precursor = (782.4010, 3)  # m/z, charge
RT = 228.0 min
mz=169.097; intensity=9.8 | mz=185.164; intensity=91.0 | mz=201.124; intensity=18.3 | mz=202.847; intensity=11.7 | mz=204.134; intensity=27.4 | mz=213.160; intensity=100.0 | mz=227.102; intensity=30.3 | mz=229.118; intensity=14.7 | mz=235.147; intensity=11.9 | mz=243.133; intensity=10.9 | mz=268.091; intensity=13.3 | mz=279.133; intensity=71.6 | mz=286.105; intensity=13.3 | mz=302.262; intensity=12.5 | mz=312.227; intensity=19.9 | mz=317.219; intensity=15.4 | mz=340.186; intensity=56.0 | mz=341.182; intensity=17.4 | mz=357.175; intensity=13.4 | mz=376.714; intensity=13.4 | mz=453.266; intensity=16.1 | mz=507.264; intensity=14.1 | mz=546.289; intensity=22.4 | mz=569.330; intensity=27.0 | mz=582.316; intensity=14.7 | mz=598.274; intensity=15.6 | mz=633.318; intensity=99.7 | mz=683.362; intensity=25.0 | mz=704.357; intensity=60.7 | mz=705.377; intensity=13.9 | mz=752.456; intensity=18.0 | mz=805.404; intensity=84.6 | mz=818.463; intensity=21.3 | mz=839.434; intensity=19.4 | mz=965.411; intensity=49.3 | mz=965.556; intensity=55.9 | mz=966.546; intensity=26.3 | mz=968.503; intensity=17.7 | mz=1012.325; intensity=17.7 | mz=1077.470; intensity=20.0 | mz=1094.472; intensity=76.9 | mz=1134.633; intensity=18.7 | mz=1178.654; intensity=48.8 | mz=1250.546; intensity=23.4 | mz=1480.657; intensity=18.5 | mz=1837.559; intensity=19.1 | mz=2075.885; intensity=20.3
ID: VLVTPELLETGVEC[Carbamidomethyl]TASNDLGK (0.99)
Elemental formula: C100H169N25O37S
Error: -0.9 ppm
Matched intensity: 57%
Stretches of unproven order: V1-L2, T4-L7, E9-V12, E13-C14, N18-D19, G21-K22
Assignments:
mz=169.097; intensity=9.8; id=unassigned | mz=185.164; intensity=91.0; id=a2 | mz=201.124; intensity=18.3; id=VT internal | mz=202.847; intensity=11.7; id=unassigned | mz=204.134; intensity=27.4; id=y2 | mz=213.160; intensity=100.0; id=b2 | mz=227.102; intensity=30.3; id=PE internal | mz=229.118; intensity=14.7; id=VE internal | mz=235.147; intensity=11.9; id=unassigned | mz=243.133; intensity=10.9; id=EL internal | mz=268.091; intensity=13.3; id=unassigned | mz=279.133; intensity=71.6; id=unassigned | mz=286.105; intensity=13.3; id=unassigned | mz=302.262; intensity=12.5; id=unassigned | mz=312.227; intensity=19.9; id=b3 | mz=317.219; intensity=15.4; id=y3 | mz=340.186; intensity=56.0; id=PEL internal | mz=341.182; intensity=17.4; id=unassigned | mz=357.175; intensity=13.4; id=unassigned | mz=376.714; intensity=13.4; id=unassigned | mz=453.266; intensity=16.1; id=unassigned | mz=507.264; intensity=14.1; id=unassigned | mz=546.289; intensity=22.4; id=y5 | mz=569.330; intensity=27.0; id=unassigned | mz=582.316; intensity=14.7; id=PELLE internal | mz=598.274; intensity=15.6; id=unassigned | mz=633.318; intensity=99.7; id=y6 | mz=683.362; intensity=25.0; id=PELLET internal | mz=704.357; intensity=60.7; id=y7 | mz=705.377; intensity=13.9; id=unassigned | mz=752.456; intensity=18.0; id=b7 | mz=805.404; intensity=84.6; id=y8 | mz=818.463; intensity=21.3; id=unassigned | mz=839.434; intensity=19.4; id=unassigned | mz=965.411; intensity=49.3; id=unassigned | mz=965.556; intensity=55.9; id=unassigned | mz=966.546; intensity=26.3; id=unassigned | mz=968.503; intensity=17.7; id=unassigned | mz=1012.325; intensity=17.7; id=unassigned | mz=1077.470; intensity=20.0; id=unassigned | mz=1094.472; intensity=76.9; id=y10 | mz=1134.633; intensity=18.7; id=b11-H2O | mz=1178.654; intensity=48.8; id=unassigned | mz=1250.546; intensity=23.4; id=unassigned | mz=1480.657; intensity=18.5; id=y14 | mz=1837.559; intensity=19.1; id=unassigned | mz=2075.885; intensity=20.3; id=unassigned

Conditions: Source species: Homo sapiens. The sample: material: omental adipose tissue; method: label-free, Q Exactive. Fragment ions were generated by HCD.